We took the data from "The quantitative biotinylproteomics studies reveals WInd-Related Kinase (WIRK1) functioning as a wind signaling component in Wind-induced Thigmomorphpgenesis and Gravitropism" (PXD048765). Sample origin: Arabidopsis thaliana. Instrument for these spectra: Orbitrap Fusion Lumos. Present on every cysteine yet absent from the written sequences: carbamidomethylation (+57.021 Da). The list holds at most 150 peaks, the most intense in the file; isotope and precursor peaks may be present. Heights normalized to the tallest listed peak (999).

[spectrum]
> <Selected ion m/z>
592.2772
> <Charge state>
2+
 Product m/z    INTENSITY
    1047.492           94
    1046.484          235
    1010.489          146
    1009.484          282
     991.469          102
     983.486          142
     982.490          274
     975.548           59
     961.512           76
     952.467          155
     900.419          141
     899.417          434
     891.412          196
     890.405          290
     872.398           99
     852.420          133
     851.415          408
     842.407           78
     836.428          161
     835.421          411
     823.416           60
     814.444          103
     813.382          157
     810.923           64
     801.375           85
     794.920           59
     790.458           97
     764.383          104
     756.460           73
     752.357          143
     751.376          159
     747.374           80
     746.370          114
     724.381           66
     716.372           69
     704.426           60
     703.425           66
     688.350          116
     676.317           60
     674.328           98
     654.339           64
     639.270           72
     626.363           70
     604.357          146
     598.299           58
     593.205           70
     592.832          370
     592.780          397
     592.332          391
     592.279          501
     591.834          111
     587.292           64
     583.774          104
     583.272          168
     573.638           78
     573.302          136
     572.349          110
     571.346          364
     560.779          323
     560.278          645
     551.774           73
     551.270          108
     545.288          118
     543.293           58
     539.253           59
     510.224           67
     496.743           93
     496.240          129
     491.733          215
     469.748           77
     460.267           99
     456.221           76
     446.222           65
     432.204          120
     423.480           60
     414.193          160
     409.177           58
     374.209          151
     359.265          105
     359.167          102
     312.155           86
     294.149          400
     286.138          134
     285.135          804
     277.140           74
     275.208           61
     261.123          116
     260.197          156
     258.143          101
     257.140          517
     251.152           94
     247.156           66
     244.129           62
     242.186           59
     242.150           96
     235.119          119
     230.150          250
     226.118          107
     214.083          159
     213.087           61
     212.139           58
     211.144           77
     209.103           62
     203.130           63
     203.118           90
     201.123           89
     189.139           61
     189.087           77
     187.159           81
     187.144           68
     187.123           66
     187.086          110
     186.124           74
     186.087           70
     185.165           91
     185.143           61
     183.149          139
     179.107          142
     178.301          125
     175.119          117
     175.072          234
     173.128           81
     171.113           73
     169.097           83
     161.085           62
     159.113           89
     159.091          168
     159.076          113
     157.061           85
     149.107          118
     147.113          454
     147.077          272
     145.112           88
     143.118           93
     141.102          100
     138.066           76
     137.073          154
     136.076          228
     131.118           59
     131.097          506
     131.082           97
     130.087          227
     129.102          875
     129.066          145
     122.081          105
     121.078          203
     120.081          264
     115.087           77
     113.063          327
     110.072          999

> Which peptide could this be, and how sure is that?
HFFLETDM[+15.9949]K
Probability: 0.99

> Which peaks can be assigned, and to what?
y1 147.11
y2 294.15
y3 409.18
y4 510.22
y5 639.27
y6 752.36
y7 899.42
y8 1046.48
b2 285.14
b3 432.20
b4 545.29
b5 674.33
b7 890.41
y1-H2O 129.10
y1-NH3 130.09
y2-CH4SO 230.15
y4-CH4SO 446.22
y6-CH4SO 688.35
y7-CH4SO 835.42
y8-CH4SO 982.49
b3-H2O 414.19
b7-H2O 872.40
a2 257.14
prec-CH4SO^2 560.28
prec-H2O^2 583.27
prec^2 592.28
imm. H 110.07
imm. F 120.08
a2 M+1 258.14
b2 M+1 286.14
prec-CH4SO^2 M+1 560.78
prec-H2O^2 M+1 583.77
prec^2 M+1 592.78
y7-CH4SO M+1 836.43
b7 M+1 891.41
y7 M+1 900.42
y8-CH4SO M+1 983.49
y8 M+1 1047.49

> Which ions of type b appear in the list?
b2, b3, b4, b5 and b7.